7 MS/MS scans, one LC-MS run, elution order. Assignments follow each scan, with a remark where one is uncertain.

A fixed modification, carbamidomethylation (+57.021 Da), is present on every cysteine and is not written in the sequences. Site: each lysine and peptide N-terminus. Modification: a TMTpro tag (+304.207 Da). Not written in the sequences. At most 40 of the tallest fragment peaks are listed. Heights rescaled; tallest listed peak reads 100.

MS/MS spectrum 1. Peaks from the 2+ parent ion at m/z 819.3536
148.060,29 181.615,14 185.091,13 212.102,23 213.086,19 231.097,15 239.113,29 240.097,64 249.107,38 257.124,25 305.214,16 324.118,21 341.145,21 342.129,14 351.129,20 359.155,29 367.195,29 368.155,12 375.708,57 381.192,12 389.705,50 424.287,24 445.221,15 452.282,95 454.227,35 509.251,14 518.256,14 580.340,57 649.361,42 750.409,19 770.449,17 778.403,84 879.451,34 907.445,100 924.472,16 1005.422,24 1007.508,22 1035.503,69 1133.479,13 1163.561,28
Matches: {"FQS[Phospho]EEQQQTE": "confident, 99%"}
Modifications: phosphorylation on S3
Chemical formula: C59[13C]7H102N15[15N]2O29P
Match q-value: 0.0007
Precursor neutral mass: 1636.693 Da
Peptide ends: one end was not made by the enzyme
Fragment annotation:
907.445,b(5)-H3PO4
452.282,b(1)
778.403,b(4)-H3PO4
1035.503,b(6)-H3PO4
580.340,b(2)
649.361,b(3)-H3PO4
249.107,y(2)
148.060,y(1)
359.155,y(3)-H2O
1163.561,b(7)-H3PO4
257.124,internal-QQ
1005.422,b(5)
424.287,a(1)
305.214,tag ion
231.097,y(2)-H2O
1133.479,b(6)

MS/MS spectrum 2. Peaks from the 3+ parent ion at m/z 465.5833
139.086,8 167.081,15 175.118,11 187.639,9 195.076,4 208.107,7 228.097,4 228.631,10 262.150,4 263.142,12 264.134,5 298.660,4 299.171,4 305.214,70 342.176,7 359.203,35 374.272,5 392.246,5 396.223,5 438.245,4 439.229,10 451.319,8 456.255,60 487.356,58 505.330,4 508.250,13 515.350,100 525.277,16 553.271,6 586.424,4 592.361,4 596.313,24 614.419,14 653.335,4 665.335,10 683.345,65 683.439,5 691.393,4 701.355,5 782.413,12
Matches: {"PIVSAS[Phospho]PPSR": "confident, 99%"}
Modifications: phosphorylation on S6
Chemical formula: C52[13C]7H101N14[15N]2O20P
Precursor neutral mass: 1393.728 Da
Fragment annotation:
515.350,b(2)
305.214,tag ion
683.345,y(7)-H3PO4
456.255,y(4)
487.356,a(2)
359.203,y(3)
596.313,y(6)-H3PO4
525.277,y(5)-H3PO4
614.419,b(3)
782.413,y(8)-H3PO4
263.142,y(5)-H3PO4++
175.118,y(1)
228.631,y(4)++
439.229,y(4)-NH3
342.176,y(3)-NH3
374.272,a(1)
683.439,b(4)-H2O
586.424,a(3)
298.660,y(6)-H3PO4++
438.245,y(4)-H2O
262.150,y(2)

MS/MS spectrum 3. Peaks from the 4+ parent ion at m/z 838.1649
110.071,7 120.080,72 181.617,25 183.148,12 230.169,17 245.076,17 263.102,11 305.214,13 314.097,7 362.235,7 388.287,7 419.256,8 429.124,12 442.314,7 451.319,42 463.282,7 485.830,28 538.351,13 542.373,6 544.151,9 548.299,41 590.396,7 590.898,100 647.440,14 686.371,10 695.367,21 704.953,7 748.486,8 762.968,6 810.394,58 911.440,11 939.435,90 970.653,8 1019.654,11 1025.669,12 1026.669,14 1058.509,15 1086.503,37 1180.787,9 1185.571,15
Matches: {"GGEFDEFVNDDT[Phospho]DDDLPISKK with an M+1 precursor": "confident, 99%"}
Modifications: phosphorylation on T12
Chemical formula: C125[13C]21H226N27[15N]6O53P
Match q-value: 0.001
Precursor neutral mass: 3348.630 Da (M+1 peak)
Fragment annotation:
590.898,y(5)++
939.435,b(6)
120.080,immonium F
810.394,b(5)
451.319,y(1)
548.299,b(3)
1086.503,b(7)
485.830,y(3)++
695.367,b(4)
245.076,internal-DE
1058.509,a(7)
1185.571,b(8)
647.440,y(6)++
305.214,tag ion
911.440,a(6)
263.102,internal-FD
1180.787,y(5)
419.256,b(2)
970.653,y(3)
704.953,y(7)++
362.235,b(1)
442.314,y(2)++
542.373,y(4)++

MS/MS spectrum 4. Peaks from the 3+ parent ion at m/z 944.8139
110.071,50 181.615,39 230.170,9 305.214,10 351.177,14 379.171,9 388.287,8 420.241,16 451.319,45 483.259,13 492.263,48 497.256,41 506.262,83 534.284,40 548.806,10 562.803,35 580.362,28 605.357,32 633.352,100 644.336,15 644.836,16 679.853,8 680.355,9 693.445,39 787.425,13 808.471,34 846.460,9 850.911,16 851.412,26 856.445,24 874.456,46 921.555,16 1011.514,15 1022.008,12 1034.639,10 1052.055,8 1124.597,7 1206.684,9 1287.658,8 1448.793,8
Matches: {"DNVPGSHLYAS[Phospho]TGDLLDLEK": "possible, 60%", "DNVPGSHLYAST[Phospho]GDLLDLEK": "unlikely, 35%"}
Precursor neutral mass: 2831.420 Da
Fragment annotation for the leading candidate:
633.352,b(3)
506.262,b(7)++
110.071,immonium H
874.456,b(6)
451.319,y(1)
497.256,b(7)-H2O++
534.284,b(2)
693.445,y(3)
562.803,b(8)++
808.471,y(4)
605.357,a(3)
580.362,y(2)
851.412,b(14)-H3PO4++ M+1
856.445,b(6)-H2O
420.241,b(1)
850.911,b(14)-H3PO4++
644.836,b(9)++ M+1
921.555,y(5)
644.336,b(9)++
1011.514,b(7)
787.425,b(5)
305.214,tag ion
1034.639,y(6)
680.355,b(10)++ M+1
379.171,internal-PGSH
846.460,a(6)
1206.684,y(8)
1287.658,b(9)
679.853,b(10)++
1124.597,b(8)

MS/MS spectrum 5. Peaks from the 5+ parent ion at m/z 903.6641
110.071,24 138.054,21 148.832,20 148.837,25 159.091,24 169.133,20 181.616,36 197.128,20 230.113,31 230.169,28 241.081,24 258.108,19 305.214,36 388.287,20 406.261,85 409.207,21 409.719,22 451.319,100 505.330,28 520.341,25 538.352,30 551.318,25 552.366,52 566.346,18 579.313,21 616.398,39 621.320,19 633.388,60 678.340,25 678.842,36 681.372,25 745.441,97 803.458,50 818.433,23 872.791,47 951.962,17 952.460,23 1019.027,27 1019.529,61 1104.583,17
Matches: {"SIQTS[Phospho]PTEEGGVLTLPPVDGLPGRPPCPPGAESGPQTK with an M+2 precursor": "possible, 40%", "SIQT[Phospho]SPTEEGGVLTLPPVDGLPGRPPCPPGAESGPQTK with an M+2 precursor": "unlikely, 10%", "SIQTS[Phospho]PTEEGGVLTLPPVDGLPGRPPCPPGAESGPQ[Deamidated]TK with an M+1 precursor": "unlikely, 5%"}
Precursor neutral mass: 4513.284 Da (M+2 peak)
Fragment annotation for the leading candidate:
451.319,y(1)
1019.529,y(17)++ M+1
633.388,b(3)
552.366,y(2)
803.458,b(5)-H3PO4
305.214,tag ion
505.330,b(2)
1019.027,y(17)++
579.313,internal-PPVDGL
409.207,internal-PPVD
258.108,internal-GAE
1104.583,y(8)-NH3

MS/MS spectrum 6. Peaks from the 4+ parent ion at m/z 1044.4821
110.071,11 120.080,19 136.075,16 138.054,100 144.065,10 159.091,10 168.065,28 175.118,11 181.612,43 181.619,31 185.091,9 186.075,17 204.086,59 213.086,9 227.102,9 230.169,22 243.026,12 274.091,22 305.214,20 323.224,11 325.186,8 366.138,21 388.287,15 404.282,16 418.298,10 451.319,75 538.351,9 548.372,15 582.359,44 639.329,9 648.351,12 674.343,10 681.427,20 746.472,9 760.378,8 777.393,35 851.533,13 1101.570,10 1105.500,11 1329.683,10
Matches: {"VDEEPLNLDWGEDHDS[Phospho]ALDEEEDDAVGLVMK with an M+2 precursor": "probable, 90%"}
Modifications: phosphorylation on S16
Chemical formula: C163[13C]14H273N38[15N]4O69PS
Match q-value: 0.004
Precursor neutral mass: 4173.899 Da (M+2 peak)
Fragment annotation:
451.319,y(1)
582.359,y(2)
777.393,b(4)
681.427,y(3)
305.214,tag ion
404.282,b(1)
851.533,y(5)
648.351,b(3)
110.071,immonium H
159.091,immonium W
1329.683,b(9)
1101.570,b(7)
325.186,internal-PLN

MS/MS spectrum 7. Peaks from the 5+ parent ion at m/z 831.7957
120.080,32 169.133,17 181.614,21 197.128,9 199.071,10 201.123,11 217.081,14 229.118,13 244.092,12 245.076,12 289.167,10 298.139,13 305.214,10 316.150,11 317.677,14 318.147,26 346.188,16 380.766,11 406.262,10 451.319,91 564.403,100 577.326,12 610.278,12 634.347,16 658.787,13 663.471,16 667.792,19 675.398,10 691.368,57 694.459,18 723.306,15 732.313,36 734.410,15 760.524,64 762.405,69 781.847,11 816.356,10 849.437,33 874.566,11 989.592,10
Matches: {"TGGGGGASGS[Phospho]DEDEVSEVESFILDQEDLDNPVLK with an M+1 precursor": "probable, 85%"}
Modifications: phosphorylation on S10
Chemical formula: C160[13C]14H276N39[15N]4O71P
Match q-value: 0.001
Precursor neutral mass: 4153.942 Da (M+1 peak)
Fragment annotation:
564.403,y(2)
451.319,y(1)
762.405,b(7)
760.524,y(4)
691.368,b(6)
849.437,b(8)
120.080,immonium F
169.133,internal-PV-CO
634.347,b(5)
663.471,y(3)
734.410,a(7)
217.081,internal-SE
229.118,internal-EV
298.139,internal-EVS-H2O
244.092,internal-DQ
245.076,internal-DE
577.326,b(4)
380.766,y(4)++
201.123,internal-EV-CO
316.150,internal-EVS
874.566,y(5)
989.592,y(6)
199.071,internal-SE-H2O
305.214,tag ion
406.262,b(1)
197.128,internal-PV

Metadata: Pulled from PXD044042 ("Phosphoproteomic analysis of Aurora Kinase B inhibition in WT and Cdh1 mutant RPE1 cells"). This sample is of Homo sapiens origin. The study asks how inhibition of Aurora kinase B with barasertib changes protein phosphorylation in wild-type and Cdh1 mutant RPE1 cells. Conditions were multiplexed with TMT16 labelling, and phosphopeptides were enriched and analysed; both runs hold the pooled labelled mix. Sample details: strain: RPE1; material: cells; tmt mix: wild type and Cdh1 mutant, barasertib and untreated. Digestion protease: trypsin. Fragmentation by HCD; spectra measured on Orbitrap Eclipse.